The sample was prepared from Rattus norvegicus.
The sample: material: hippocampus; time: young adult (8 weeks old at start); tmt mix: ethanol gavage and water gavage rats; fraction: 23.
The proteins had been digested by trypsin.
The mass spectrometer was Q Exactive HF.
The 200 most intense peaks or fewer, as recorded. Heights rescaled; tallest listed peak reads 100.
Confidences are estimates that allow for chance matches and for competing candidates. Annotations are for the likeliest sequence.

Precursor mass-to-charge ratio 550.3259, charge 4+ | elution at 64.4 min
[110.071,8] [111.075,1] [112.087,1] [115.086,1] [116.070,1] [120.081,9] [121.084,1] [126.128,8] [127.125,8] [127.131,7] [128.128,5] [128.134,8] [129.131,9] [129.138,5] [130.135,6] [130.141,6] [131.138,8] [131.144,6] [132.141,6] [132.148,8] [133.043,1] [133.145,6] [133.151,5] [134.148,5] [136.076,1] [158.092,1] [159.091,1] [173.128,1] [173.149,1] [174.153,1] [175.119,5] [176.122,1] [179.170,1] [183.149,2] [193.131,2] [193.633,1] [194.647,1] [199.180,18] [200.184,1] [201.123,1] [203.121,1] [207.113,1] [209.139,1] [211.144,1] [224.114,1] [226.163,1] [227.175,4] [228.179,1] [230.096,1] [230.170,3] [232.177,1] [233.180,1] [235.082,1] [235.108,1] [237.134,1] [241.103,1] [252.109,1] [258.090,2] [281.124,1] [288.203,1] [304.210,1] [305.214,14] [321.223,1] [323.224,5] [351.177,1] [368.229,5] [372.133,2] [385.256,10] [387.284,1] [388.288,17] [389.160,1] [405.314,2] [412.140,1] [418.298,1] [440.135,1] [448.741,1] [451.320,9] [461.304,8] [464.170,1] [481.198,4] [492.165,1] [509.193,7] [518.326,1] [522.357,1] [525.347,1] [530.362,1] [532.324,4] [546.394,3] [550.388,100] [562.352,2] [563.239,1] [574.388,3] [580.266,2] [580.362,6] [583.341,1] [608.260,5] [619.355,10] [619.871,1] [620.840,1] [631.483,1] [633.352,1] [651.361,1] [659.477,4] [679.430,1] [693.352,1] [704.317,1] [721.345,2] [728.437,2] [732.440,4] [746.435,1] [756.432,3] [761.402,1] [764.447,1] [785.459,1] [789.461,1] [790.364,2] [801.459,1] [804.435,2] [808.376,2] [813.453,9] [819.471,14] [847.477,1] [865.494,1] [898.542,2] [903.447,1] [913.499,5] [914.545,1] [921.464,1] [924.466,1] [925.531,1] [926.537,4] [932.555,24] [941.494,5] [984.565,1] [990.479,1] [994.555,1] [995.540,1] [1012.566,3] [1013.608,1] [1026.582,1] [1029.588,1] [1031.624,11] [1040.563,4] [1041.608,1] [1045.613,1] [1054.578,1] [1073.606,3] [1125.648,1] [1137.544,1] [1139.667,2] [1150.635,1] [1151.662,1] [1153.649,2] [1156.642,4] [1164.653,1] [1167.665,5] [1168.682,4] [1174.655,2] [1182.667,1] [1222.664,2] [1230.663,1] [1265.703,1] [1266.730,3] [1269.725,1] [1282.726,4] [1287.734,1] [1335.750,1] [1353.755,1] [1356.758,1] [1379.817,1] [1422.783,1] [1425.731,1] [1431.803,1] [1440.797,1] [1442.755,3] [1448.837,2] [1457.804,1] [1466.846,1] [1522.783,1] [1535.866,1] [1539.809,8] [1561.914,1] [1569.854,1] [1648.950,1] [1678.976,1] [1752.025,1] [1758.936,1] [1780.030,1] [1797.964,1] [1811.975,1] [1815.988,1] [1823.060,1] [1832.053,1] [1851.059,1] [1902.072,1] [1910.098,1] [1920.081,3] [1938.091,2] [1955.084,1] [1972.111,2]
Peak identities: 175.12: y1 +R, 288.20: y2 +I, 385.26: y3 +P, 193.13: y3++, 532.32: y4 +F, 619.36: y5 +S, 732.44: y6 +L, 819.47: y7 +S, 932.56: y8 +L, 1031.62: y9 +V, 1168.68: y10 +H, 1282.73: y11 +N, 1442.76: y12 +C(+57.02), 1539.81: y13 +P, 1972.11: y14 +K(+304.21), 227.18: b2 +II, 659.48: b3 +K(+304.21), 1167.67: b7, 1266.73: b8 +V, 1379.82: b9 +L, 1466.85: b10 +S, 158.09: y1-NH3, 368.23: y3-NH3, 801.46: y7-H2O, 914.55: y8-H2O, 1013.61: y9-H2O, 1151.66: y10-NH3, 1265.70: y11-NH3, 633.35: y11-NH3++, 1425.73: y12-NH3, 1522.78: y13-NH3, 761.40: y13-H2O++, 1955.08: y14-NH3, 898.54: b5-H2O, 1150.64: b7-NH3, 1448.84: b10-H2O, 1561.91: b11-H2O, 1648.95: b12-H2O, 199.18: a2, 631.48: a3, 1139.67: a7, 173.13: int. LS-CO, 183.15: int. PI-CO, 201.12: int. LS, 207.11: int. SF-CO, 209.14: int. HV-CO, 211.14: int. PI, 224.11: int. NH-CO, 230.10: int. PC(+57.02)-CO, 235.11: int. SF, 237.13: int. HV, 252.11: int. NH, 258.09: int. PC(+57.02), 351.18: int. NHV, 372.13: int. PC(+57.02)N, 412.14: int. C(+57.02)NH, 509.19: int. PC(+57.02)NH, 530.36: int. K(+304.21)P, 546.39: int. IK(+304.21), 608.26: int. PC(+57.02)NHV, 721.35: int. PC(+57.02)NHVL, 804.44: int. K(+304.21)PC(+57.02)N, 110.07: imm(H), 112.09: imm(R-NH3), 120.08: imm(F), 133.04: imm(C(cam)), 305.21: cleaved tag, 126.13: reporter, 127.13: reporter, 127.13: reporter, 128.13: reporter, 128.13: reporter, 129.13: reporter, 129.14: reporter, 130.14: reporter, 130.14: reporter, 131.14: reporter, 131.14: reporter, 132.14: reporter, 132.15: reporter, 133.15: reporter, 133.15: reporter, 134.15: reporter, 111.08: imm(H) iso1, 121.08: imm(F) iso1, 176.12: y1 iso1, 193.63: y3++ iso1, 200.18: a2 iso1, 228.18: b2 iso1
Proposed sequence: IIK(+304.21)PC(+57.02)NHVLSLSFPIR [99%]
Modifications: a TMTpro tag on K3 and carbamidomethylation on C5
Elemental formula: C95[13C]7H169N25[15N]2O24S
Error: +0.7 ppm
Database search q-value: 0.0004
Source protein: Glutamate dehydrogenase 1, mitochondrial (Glud1, P10860)
Protein's organism: Rattus norvegicus
Precursor neutral mass: 2197.274 Da